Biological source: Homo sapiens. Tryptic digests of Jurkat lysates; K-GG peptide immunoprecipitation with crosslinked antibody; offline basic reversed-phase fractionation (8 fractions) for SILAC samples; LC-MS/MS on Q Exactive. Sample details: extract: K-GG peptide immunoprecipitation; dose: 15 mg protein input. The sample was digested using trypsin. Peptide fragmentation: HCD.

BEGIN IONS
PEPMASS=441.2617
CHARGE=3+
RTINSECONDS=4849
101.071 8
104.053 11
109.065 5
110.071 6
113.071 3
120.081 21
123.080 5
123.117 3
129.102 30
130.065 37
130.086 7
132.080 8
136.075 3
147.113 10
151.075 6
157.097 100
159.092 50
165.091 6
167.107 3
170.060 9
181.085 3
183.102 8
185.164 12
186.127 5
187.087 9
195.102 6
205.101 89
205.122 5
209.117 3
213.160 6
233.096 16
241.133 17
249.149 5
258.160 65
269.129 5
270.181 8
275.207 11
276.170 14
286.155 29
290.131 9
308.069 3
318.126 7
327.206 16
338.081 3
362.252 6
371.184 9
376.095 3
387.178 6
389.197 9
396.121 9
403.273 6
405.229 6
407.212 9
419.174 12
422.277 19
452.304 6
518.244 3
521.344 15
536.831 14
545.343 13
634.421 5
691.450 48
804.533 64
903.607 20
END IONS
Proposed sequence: TMWVIGLVFKK
Probability: 99%
Modified residues: none
Formula: C65H104N14O13S
Explained intensity: 63%
Bonds covered: 9 of 10
From protein: Poly(A) polymerase alpha (PAPOLA, P51003)
Protein positions: 435-445
Measured neutral mass: 1320.763 Da
Order not fixed by the main ion series: T1-M2
Identified fragments:
- 104.05: immonium M
- 120.08: immonium F
- 129.10: y1-H2O
- 130.09: y1-NH3
- 147.11: y1
- 159.09: immonium W
- 185.16: int. VI-CO
- 205.10: a2
- 213.16: int. VI
- 233.10: b2
- 258.16: int. WV-CO
- 270.18: int. VIG
- 275.21: y2
- 276.17: int. FK
- 286.16: int. WV
- 290.13: int. MW-CO
- 318.13: int. MW
- 419.17: b3
- 422.28: y3
- 452.30: y8(2+)
- 518.24: b4
- 521.34: y4
- 536.83: y9-NH3(2+)
- 545.34: y9(2+)
- 634.42: y5
- 691.45: y6
- 804.53: y7
- 903.61: y8